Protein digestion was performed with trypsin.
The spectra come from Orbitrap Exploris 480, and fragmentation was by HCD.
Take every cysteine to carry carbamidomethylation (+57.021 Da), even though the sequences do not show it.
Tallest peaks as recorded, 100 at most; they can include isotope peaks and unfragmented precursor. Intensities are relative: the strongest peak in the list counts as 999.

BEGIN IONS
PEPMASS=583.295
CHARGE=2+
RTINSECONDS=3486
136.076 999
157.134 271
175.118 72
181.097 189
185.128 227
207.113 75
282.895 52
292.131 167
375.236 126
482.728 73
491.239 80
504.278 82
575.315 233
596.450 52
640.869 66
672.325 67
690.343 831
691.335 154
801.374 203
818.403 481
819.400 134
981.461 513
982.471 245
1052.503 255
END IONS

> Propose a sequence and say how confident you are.
LAYQDAESLR
Confidence: 99%

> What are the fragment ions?
136.076 → imm. Y
157.134 → a2
175.118 → y1
185.128 → b2
292.131 → int. YQ
375.236 → y3
482.728 → y8-NH3²⁺
491.239 → y8²⁺
504.278 → y4
575.315 → y5
672.325 → y6-H2O
690.343 → y6
801.374 → y7-NH3
818.403 → y7
819.400 → y7 iso1
981.461 → y8
982.471 → y8 iso1
1052.503 → y9

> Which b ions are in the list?
b2.

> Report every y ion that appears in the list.
y1, y3, y4, y5, y6, y7, y8 and y9.

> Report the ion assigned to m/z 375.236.
What appears at m/z 375.236 is y3, namely the last 3 residues (SLR), charge 1+.

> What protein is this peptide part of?
Paramyosin (RvY_15115-1, A0A1D1VXA4, Ramazzottius varieornatus), residues 461 to 470 (shared; other genes: 1).